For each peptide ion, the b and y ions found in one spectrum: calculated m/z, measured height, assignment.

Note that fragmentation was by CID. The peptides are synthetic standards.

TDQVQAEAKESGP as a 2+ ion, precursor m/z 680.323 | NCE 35
260.124	60	y3
345.140	80	b3
389.167	20	y4
444.209	220	b4
486.243	40	b9++
508.256	999	y10++
517.262	360	y5
550.765	60	b10++
572.267	320	b5
588.299	360	y6
594.281	40	b11++
622.791	360	b12++
629.799	60	y12++
643.305	200	b6
717.341	200	y7
772.347	180	b7
788.378	539	y8
843.384	180	b8
916.437	260	y9
971.479	140	b9
1015.505	140	y10
1100.522	280	b10
1187.554	240	b11
1244.575	320	b12

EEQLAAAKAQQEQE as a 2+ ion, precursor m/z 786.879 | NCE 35
259.092	60	b2
276.119	70	y2
387.151	130	b3
405.162	60	y3
456.743	20	b9++
500.235	80	b4
533.220	170	y4
571.272	150	b5
584.801	110	b11++
642.309	220	b6
649.323	140	b12++
657.836	200	y12++
661.279	120	y5
713.346	999	b7
722.357	20	y13++
732.316	270	y6
841.441	140	b8
860.411	519	y7
912.479	200	b9
931.448	539	y8
1002.485	559	y9
1040.537	440	b10
1073.522	360	y10
1168.596	290	b11
1186.606	70	y11
1297.638	280	b12

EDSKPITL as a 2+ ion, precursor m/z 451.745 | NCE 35
132.102	150	y1
230.606	25	b4++
233.150	362	y2
245.077	50	b2
329.710	37	y6++
346.234	12	y3
386.198	112	b7++
387.224	200	y7++
443.286	999	y4
571.381	37	y5
658.413	62	y6
670.341	25	b6
771.388	75	b7
773.440	25	y7

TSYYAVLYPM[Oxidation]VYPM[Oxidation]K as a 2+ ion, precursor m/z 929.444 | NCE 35
294.148	20	y2
391.201	190	y3
515.214	20	b4
554.264	220	y4
586.251	70	b5
587.288	10	y9++
653.333	30	y5
685.319	130	b6
753.872	50	y12++
798.403	320	b7
800.368	10	y6
835.404	30	y13++
878.920	10	y14++
897.421	979	y7
961.467	240	b8
1058.519	10	b9
1060.484	999	y8
1173.568	440	y9
1205.555	20	b10
1272.637	190	y10
1304.623	210	b11
1343.674	60	y11
1467.687	310	b12
1506.737	20	y12
1711.775	20	b14

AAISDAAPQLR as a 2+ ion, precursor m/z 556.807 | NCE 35
175.119	10	y1
256.166	60	b3
288.203	20	y2
343.198	50	b4
416.262	40	y3
429.227	20	y8++
458.225	140	b5
485.769	240	y9++
513.314	999	y4
521.288	80	y10++
529.262	290	b6
584.352	360	y5
600.299	519	b7
655.389	250	y6
697.352	20	b8
770.416	210	y7
825.410	20	b9
857.448	350	y8
938.494	50	b10
970.532	20	y9

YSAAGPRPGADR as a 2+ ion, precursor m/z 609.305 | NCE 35
175.119	80	y1
251.103	20	b2
322.140	60	b3
361.183	20	y3
384.709	60	y7++
393.177	40	b4
400.706	30	b8++
413.220	80	y8++
418.204	70	y4
448.738	60	y9++
450.198	20	b5
484.257	90	y10++
515.257	360	y5
522.249	30	b11++
527.773	100	y11++
547.251	80	b6
671.358	50	y6
703.352	180	b7
768.411	40	y7
800.405	20	b8
825.433	100	y8
857.426	30	b9
928.464	50	b10
1043.490	999	b11

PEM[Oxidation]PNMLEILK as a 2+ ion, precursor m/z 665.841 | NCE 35
227.103	179	b2
260.197	32	y2
308.207	21	y5++
373.281	84	y3
374.138	305	b3
430.749	21	y7++
471.191	42	b4
502.324	168	y4
552.793	284	y9++
585.234	63	b5
615.408	126	y5
617.315	74	y10++
716.274	95	b6
746.448	74	y6
829.358	95	b7
860.491	84	y7
957.544	999	y8
958.401	568	b8
1071.485	105	b9
1104.579	505	y9
1184.569	95	b10
1233.622	21	y10

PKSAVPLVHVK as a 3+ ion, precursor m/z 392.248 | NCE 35
147.113	10	y1
226.155	60	b2
241.658	40	y4++
242.150	120	b5++
246.181	20	y2
290.676	50	b6++
298.200	30	y5++
346.726	999	y6++
347.218	350	b7++
383.240	80	y3
384.224	40	b4
396.261	20	y7++
465.282	70	b9++
475.295	50	y9++
482.309	190	y4
483.293	430	b5
514.816	40	b10++
539.343	30	y10++
595.393	90	y5
692.445	240	y6
693.429	120	b7

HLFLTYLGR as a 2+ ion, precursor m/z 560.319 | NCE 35
251.150	400	b2
345.224	10	y3
398.219	80	b3
508.288	50	y4
511.303	60	b4
609.336	130	y5
612.350	20	b5
722.420	240	y6
869.488	999	y7
888.498	20	b7
982.572	150	y8

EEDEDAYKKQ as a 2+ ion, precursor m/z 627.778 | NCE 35
275.171	363	y2
403.266	545	y3
441.222	182	y7++
498.735	999	y8++
554.743	726	b9++
563.257	363	y9++
566.330	545	y4
637.367	636	y5
689.226	182	b6
752.394	726	y6
852.289	272	b7
881.436	454	y7
996.463	363	y8
1108.479	818	b9

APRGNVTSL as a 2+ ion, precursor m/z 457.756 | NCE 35
132.102	40	y1
169.097	20	b2
219.134	719	y2
298.169	10	b6++
320.182	240	y3
325.198	70	b3
348.693	150	b7++
373.711	200	y7++
382.220	40	b4
392.209	859	b8++
419.250	110	y4
422.238	70	y8++
496.263	50	b5
590.314	10	y6
595.331	450	b6
696.379	999	b7
746.416	10	y7
783.411	190	b8